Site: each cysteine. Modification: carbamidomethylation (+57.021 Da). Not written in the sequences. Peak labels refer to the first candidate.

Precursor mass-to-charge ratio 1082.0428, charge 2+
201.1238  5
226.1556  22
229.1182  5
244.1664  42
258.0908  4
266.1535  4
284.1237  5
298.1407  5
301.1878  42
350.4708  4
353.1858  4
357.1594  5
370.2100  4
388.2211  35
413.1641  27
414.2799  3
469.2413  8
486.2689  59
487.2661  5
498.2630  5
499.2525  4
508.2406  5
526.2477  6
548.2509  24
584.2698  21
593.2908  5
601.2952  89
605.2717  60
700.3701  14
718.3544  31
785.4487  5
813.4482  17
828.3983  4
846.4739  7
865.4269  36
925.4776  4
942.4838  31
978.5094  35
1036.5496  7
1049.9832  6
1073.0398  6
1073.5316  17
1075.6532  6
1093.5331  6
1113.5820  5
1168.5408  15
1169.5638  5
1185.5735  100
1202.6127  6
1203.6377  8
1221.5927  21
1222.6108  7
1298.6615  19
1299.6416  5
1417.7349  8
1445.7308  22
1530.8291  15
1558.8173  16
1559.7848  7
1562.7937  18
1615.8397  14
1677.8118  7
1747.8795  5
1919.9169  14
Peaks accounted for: 244.17 y2 +PK; 301.19 y3 +G; 388.22 y4 +S; 548.25 y5 +C; 605.27 y6 +G; 718.35 y7 +L; 865.43 y8 +F; 978.51 y9 +I; 1093.53 y10 +D; 1221.59 y12 +GA; 1562.79 y15 +VIE; 1677.81 y16 +D; 486.27 b4; 601.30 b5 +D; 700.37 b6 +V; 813.45 b7 +I; 942.48 b8 +E; 1185.57 b11 +GAD; 593.29 b11++; 1298.66 b12 +I; 1445.73 b13 +F; 1558.82 b14 +L; 1615.84 b15 +G; 1919.92 b18 +CSG; 226.16 y2-H2O; 370.21 y4-H2O; 469.24 b4-NH3; 584.27 b5-NH3; 1168.54 b11-NH3; 785.45 a7; 1417.73 a13; 1530.83 a14; 1073.04 precursor-H2O++; 1073.53 precursor-NH3++; 201.12 int(LD-CO); 229.12 int(LD)
Candidate sequences:
1. RTLDDVIEGADIFLGCSGPK - 99%
Theoretical neutral mass: 2162.0678 Da; Explained intensity: 84%; Backbone bonds with an ion: 14 of 19; Precursor neutral mass: 2162.071 Da; Residues the ladder does not order: R1-D4, G9-A10, P19-K20

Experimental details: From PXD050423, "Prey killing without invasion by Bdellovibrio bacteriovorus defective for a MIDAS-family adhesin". Conditions of this sample: organism: Escherichia coli prey with Bdellovibrio bacteriovorus predator; strain: B. bacteriovorus HD100 Δbd0875 on E. coli S17-1; material: empty bdelloplasts enriched by Percoll gradient; genotype: predator deletion of bd0875 (MIDAS adhesin). Protease used: trypsin. These are HCD spectra acquired on Q Exactive.